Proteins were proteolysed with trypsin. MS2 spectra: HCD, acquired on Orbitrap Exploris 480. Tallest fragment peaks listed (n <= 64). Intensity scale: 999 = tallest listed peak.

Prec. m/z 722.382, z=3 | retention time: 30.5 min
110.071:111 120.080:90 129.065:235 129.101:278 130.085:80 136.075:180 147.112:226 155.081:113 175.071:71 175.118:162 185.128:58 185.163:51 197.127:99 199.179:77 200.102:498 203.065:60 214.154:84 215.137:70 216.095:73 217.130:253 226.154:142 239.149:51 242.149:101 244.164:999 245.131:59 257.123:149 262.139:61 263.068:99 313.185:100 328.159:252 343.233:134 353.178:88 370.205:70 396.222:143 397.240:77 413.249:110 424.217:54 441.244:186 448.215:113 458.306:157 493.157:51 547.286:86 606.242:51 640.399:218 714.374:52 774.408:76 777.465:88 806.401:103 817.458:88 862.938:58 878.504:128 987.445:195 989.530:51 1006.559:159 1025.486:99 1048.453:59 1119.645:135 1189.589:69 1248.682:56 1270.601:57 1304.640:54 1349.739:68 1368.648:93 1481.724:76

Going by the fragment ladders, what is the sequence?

Taking the precursor at m/z 722.382 with its charge of 3+, we get a neutral mass of 2164.124 Da.

We read the y series from the C-terminus, starting from water plus a proton (19.018):
y1 147.112: +128.094 = K
y2 244.164: +97.052 = P
y3 343.233: +99.069 = V
y 640.399: +297.166 = unidentified residues
y 777.465: +137.066 = H
y 878.504: +101.039 = T
y 1006.559: +128.055 = Q
y 1119.645: +113.086 = L/I
y 1248.682: +129.037 = E
y 1349.739: +101.057 = T
Going from the last y ion to the whole peptide (MH+): 815.39 = unidentified residues

b ions read from the N-terminal end; the starting point is a proton (1.007):
b 129.065: +128.058 = a gap that may be Q, or A + G (this step gives no order)
b 200.102: +71.037 = A
b 328.159: +128.057 = Q
b 441.244: +113.085 = L/I

b 441.244 plus y 1349.739 differs from the neutral mass plus two protons by 375.16 = unidentified residues

Sequence with mass gaps: [gap 128.058]AQL[gap 375.16]TELQTH[gap 297.166]VPK. Each L may be isoleucine.

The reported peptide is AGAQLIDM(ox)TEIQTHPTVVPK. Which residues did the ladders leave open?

128.058 = AG (calculated 128.059)
375.16 = IDM(ox) (calculated 375.146)
297.166 = PTV (calculated 297.169)
The peptide's calculated mass is 2164.120 Da.

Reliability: very high
Ions assigned:
* 244.164 = y2
* 200.102 = b3
* 129.101 = y1-H2O
* 328.159 = b4
* 129.065 = b2
* 147.112 = y1
* 640.399 = y6
* 441.244 = b5
* 1006.559 = y9
* 257.123 = int GAQ
* 226.154 = y2-H2O
* 1119.645 = y10
* 343.233 = y3
* 878.504 = y8
* 110.071 = imm H
* 413.249 = a5
* 806.401 = y14 2+
* 242.149 = int QL
* 313.185 = int AQL
* 263.068 = int DM(ox)
* 197.127 = int VP
* 777.465 = y7
* 214.154 = int QL-CO
* 130.085 = y1-NH3
* 397.240 = int PTVV
* 774.408 = y14-CH4SO 2+
* 370.205 = int GAQL
* 1349.739 = y12
* 862.938 = y15 2+
* 1270.601 = b12-NH3
* 1248.682 = y11
* 424.217 = b5-NH3
* 989.530 = y9-NH3
* 493.157 = int DM(ox)TE